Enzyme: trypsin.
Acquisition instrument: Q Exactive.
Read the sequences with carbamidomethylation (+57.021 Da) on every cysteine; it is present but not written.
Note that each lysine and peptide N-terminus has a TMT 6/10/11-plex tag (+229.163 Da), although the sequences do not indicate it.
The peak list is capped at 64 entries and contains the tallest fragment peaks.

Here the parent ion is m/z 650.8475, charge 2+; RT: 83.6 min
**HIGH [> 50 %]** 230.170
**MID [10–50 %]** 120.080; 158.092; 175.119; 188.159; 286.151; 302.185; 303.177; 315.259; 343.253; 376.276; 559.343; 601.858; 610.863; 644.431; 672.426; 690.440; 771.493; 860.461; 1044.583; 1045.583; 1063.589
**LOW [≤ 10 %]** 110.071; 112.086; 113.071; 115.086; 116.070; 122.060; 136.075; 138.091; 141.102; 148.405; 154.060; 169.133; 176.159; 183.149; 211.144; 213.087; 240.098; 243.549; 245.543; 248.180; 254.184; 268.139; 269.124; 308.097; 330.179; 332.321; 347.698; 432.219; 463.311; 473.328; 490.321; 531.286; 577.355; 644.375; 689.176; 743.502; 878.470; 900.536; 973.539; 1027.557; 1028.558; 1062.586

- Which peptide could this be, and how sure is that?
  IFS(+79.97)IVEQR
Confidence: very high
Runners-up: none

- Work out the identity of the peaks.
  112.086 immonium R-NH3, 120.080 immonium F, 158.092 y1-NH3, 175.119 y1, 230.170 whole tag, 286.151 y2-NH3, 303.177 y2, 315.259 a1, 343.253 b1, 432.219 y3, 490.321 b2, 531.286 y4, 559.343 b3-H3PO4, 601.858 precursor-H3PO4++, 644.375 y5, 672.426 b4-H3PO4, 771.493 b5-H3PO4, 860.461 y7-H3PO4, 900.536 b6-H3PO4

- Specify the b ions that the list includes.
  b1 and b2.

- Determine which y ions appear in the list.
  y1, y2, y3, y4 and y5.